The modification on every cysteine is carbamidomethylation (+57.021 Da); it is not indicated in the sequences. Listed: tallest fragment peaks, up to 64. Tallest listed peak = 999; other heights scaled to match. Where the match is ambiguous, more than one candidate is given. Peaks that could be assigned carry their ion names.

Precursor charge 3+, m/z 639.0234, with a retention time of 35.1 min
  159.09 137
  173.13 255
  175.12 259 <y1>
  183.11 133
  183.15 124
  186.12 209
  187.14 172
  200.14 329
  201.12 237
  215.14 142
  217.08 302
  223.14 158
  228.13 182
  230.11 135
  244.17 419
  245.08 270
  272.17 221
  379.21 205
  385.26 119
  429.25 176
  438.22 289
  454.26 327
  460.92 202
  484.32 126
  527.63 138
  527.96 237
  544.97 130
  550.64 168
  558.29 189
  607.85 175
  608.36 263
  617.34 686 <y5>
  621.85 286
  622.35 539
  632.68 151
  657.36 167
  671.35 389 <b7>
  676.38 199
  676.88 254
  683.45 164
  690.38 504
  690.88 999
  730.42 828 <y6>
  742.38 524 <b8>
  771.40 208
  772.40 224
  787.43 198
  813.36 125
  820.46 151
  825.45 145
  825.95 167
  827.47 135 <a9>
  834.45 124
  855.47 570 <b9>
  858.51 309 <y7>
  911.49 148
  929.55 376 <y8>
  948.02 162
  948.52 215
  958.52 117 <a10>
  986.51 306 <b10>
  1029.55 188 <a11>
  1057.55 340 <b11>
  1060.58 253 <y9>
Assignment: RAGISADALMAKISIQNR
Assignment confidence: 90%
Formula: C80H143N27O25S | Calculated monoisotopic mass: 1914.0469 Da | Mass error: +0.8 ppm | Intensity explained: 32% | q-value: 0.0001 | Neutral mass: 1914.048 Da | Order not shown by the fragments: R1-D7, S14-N17
Probably mixed in: IAREAGVERFIHLSSLNVEANPK, charge 4, m/z 638.35; its peaks: y2 (244.17), y4 (429.25), y5 (558.29), y6 (657.36), y7 (771.40)

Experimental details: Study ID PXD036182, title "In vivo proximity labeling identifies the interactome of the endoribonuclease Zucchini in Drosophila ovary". Species sampled: Drosophila melanogaster. The protease here was trypsin. Fragmentation: HCD; instrument: Orbitrap Eclipse.